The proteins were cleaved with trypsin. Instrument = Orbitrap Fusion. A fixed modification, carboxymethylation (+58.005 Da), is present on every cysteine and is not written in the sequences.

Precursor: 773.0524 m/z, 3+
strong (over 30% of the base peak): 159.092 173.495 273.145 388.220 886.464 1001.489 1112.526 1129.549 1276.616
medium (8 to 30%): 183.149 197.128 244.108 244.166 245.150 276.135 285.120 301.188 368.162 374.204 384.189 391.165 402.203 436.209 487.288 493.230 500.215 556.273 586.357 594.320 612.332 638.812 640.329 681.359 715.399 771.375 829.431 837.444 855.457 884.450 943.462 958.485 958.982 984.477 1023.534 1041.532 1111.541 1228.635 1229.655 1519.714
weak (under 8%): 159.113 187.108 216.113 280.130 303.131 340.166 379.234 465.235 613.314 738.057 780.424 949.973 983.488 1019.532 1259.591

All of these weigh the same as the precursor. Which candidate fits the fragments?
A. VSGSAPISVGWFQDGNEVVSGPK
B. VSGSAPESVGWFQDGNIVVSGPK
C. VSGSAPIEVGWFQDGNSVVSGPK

Best fit: A

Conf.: 99%
Fragment annotation: 159.092 = immonium W; 159.113 = a2; 187.108 = b2; 216.113 = int GW-28; 244.108 = int GW; 244.166 = y2; 276.135 = int FQ; 301.188 = y3; 303.131 = int SGSA; 374.204 = a5; 384.189 = b5-18; 388.220 = y4; 402.203 = b5; 487.288 = y5; 556.273 = y11-18(2+); 586.357 = y6; 594.320 = b7-18; 612.332 = b7; 638.812 = y12(2+); 681.359 = b8-18; 715.399 = y7; 780.424 = b9-18; 837.444 = b10-18; 855.457 = b10; 886.464 = y9; 949.973 = y18-17(2+); 958.485 = y18(2+); 958.982 = y18(2+) iso1; 983.488 = y10-18; 1001.489 = y10; 1023.534 = b11-18; 1041.532 = b11; 1111.541 = y11-18; 1112.526 = y11-17; 1129.549 = y11; 1259.591 = y12-17; 1276.616 = y12; 1519.714 = y14